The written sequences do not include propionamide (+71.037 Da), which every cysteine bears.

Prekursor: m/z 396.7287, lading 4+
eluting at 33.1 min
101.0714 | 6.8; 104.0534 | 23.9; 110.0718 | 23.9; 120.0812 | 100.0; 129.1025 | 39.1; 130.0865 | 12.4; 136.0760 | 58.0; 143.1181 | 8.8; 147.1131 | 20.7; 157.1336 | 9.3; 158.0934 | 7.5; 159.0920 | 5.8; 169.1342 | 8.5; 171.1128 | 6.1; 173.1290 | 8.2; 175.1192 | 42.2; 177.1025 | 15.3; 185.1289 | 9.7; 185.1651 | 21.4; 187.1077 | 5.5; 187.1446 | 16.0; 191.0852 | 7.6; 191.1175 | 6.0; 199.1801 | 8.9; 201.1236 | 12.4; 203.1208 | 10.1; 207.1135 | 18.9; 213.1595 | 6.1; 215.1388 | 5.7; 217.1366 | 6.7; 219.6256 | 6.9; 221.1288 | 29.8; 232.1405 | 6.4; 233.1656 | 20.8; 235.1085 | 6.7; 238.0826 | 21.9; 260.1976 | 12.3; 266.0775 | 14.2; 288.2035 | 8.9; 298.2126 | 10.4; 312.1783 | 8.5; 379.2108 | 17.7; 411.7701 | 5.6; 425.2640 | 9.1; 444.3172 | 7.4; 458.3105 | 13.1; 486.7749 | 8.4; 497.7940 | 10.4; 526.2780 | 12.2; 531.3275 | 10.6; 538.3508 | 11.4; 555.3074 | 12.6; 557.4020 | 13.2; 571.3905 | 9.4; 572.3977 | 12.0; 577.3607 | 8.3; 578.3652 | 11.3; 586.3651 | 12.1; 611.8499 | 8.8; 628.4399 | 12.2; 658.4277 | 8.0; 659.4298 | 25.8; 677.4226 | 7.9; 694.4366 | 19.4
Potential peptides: {"ITFIDGDKGVLLHR": 0.99}
Elemental formula: C72H118N20O20; Matched intensity: 30%; Cleavages seen: 10 of 13; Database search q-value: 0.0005; Observed mass: 1582.886 Da
Peak identities: 175.1192 -> y1, 312.1783 -> y2, 425.2640 -> y3, 538.3508 -> y4, 694.4366 -> y6, 411.7701 -> y7 2+, 497.7940 -> y9 2+, 555.3074 -> y10 2+, 611.8499 -> y11 2+, 215.1388 -> b2, 158.0934 -> y1-NH3, 187.1446 -> a2, 110.0718 -> Imm-H, 120.0812 -> Imm-F

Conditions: The proteins were cleaved with trypsin. Instrument = Q Exactive.